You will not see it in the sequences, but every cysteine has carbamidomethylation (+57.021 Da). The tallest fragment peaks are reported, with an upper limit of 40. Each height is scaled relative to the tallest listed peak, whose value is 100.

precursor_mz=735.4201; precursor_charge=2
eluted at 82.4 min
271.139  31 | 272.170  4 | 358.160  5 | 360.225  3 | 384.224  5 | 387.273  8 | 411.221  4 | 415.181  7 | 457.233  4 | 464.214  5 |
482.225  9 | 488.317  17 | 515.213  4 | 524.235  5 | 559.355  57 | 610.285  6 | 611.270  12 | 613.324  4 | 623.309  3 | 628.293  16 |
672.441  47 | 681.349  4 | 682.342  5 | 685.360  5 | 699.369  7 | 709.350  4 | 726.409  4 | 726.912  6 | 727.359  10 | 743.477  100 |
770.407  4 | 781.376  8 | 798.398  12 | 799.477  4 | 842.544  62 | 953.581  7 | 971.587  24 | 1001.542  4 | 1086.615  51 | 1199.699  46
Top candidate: NGVLDEVAIATVLR [very strong, 99%]
Mods: none; Molecular formula: C64H112N18O21; Calculated mass: 1468.8249 Da; Precursor mass error: +0.5 ppm; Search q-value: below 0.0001
What each peak is:
271.139  31 (b3) | 272.170  4 (?) | 358.160  5 (int LDE) | 360.225  3 (?) | 384.224  5 (b4) | 387.273  8 (y3) | 411.221  4 (?) | 415.181  7 (int DEVA) | 457.233  4 (?) | 464.214  5 (?) |
482.225  9 (b5-NH3) | 488.317  17 (y4) | 515.213  4 (?) | 524.235  5 (?) | 559.355  57 (y5) | 610.285  6 (b6-H2O) | 611.270  12 (b6-NH3) | 613.324  4 (?) | 623.309  3 (?) | 628.293  16 (b6) |
672.441  47 (y6) | 681.349  4 (?) | 682.342  5 (?) | 685.360  5 (?) | 699.369  7 (a7) | 709.350  4 (b7-H2O) | 726.409  4 (prec-H2O 2+) | 726.912  6 (prec-NH3 2+) | 727.359  10 (b7) | 743.477  100 (y7) |
770.407  4 (a8) | 781.376  8 (b8-NH3) | 798.398  12 (b8) | 799.477  4 (?) | 842.544  62 (y8) | 953.581  7 (y9-H2O) | 971.587  24 (y9) | 1001.542  4 (?) | 1086.615  51 (y10) | 1199.699  46 (y11)

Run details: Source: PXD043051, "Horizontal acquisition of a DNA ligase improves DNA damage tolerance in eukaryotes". Sample source (organism): Adineta vaga. Sample conditions: material: whole animal soluble protein extract. Cleaved with trypsin. The mass spectrometer used for acquisition was timsTOF Pro.